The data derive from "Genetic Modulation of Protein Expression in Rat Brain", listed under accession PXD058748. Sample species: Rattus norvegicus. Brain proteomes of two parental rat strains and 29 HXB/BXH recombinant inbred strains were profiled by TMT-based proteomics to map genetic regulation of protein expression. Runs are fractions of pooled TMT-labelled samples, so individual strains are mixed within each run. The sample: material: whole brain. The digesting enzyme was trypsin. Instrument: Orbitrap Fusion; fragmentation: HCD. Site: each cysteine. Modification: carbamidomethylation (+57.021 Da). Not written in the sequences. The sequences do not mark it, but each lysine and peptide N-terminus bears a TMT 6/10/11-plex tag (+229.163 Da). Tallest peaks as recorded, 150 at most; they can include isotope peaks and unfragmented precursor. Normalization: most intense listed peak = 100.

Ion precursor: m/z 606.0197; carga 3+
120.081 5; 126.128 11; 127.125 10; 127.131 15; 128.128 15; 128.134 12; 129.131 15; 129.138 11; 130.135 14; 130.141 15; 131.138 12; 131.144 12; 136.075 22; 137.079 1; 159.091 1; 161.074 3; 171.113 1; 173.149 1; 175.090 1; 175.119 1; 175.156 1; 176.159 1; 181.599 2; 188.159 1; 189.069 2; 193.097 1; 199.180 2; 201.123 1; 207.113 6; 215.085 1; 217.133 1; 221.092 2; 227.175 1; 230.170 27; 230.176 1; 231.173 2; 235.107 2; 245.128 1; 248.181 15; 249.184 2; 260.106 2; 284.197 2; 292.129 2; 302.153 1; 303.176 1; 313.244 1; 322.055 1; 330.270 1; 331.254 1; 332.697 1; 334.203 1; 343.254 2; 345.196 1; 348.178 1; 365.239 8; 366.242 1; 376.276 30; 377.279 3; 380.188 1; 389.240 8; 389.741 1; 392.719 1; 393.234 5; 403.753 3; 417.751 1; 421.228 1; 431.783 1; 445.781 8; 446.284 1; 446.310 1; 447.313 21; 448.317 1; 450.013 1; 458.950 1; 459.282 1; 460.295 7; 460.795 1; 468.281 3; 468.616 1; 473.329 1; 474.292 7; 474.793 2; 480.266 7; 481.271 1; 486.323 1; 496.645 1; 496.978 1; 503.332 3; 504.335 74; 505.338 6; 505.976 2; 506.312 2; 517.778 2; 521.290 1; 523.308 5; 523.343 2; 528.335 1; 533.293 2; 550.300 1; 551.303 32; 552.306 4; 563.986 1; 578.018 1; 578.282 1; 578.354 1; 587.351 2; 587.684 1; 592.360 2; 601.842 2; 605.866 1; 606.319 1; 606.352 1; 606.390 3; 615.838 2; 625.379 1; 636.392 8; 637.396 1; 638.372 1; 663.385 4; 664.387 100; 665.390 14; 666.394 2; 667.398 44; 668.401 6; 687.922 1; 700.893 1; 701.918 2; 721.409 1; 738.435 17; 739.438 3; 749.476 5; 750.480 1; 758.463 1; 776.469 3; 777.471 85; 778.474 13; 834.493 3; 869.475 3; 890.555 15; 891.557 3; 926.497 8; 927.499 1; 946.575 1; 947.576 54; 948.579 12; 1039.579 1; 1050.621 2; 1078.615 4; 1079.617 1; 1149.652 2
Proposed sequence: YSALILGMAYGAK (0.99)
Modifications: only the fixed ones
Bonds covered: 12 of 12
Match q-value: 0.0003
Protein's organism: Rattus norvegicus
Residues the ladder does not order: none
Peak labels:
664.387,b4+
777.471,b5+
504.335,y3+
947.576,b7+
667.398,y4+
551.303,b3+
376.276,y1+
230.170,intact tag
136.075,immonium Y
447.313,y2+
738.435,y5+
127.131,tag reporter
130.141,tag reporter
890.555,b6+
128.128,tag reporter
129.131,tag reporter
130.135,tag reporter
665.390,b4+ 13C
778.474,b5+ 13C
131.138,tag reporter
128.134,tag reporter
131.144,tag reporter
948.579,b7+ 13C
129.138,tag reporter
126.128,tag reporter
127.125,tag reporter
365.239,a1+
926.497,y7+
636.392,a4+
480.266,b2+
505.338,y3+ 13C
668.401,y4+ 13C
207.113,AY-CO internal
749.476,a5+
523.308,a3+
393.234,b1+
552.306,b3+ 13C
1078.615,b8+
739.438,y5+ 13C
869.475,y6+
161.074,GM-CO internal
891.557,b6+ 13C
377.279,y1+ 13C
199.180,LI-CO internal
533.293,b3-H2O+
189.069,GM internal
260.106,GMA internal
221.092,YG internal
666.394,b4+ 13C2
284.197,ILG internal
235.107,AY internal
231.173,intact tag 13C
292.129,AYG internal
1050.621,a8+
1149.652,b9+
448.317,y2+ 13C
302.153,LGM internal
927.499,y7+ 13C
171.113,LG internal
1039.579,y8+
1079.617,b8+ 13C
486.323,y3-H2O+
227.175,LI internal
750.480,a5+ 13C
721.409,y5-NH3+
637.396,a4+ 13C
366.242,a1+ 13C
137.079,immonium Y 13C
193.097,YG-CO internal
334.203,y4++
481.271,b2+ 13C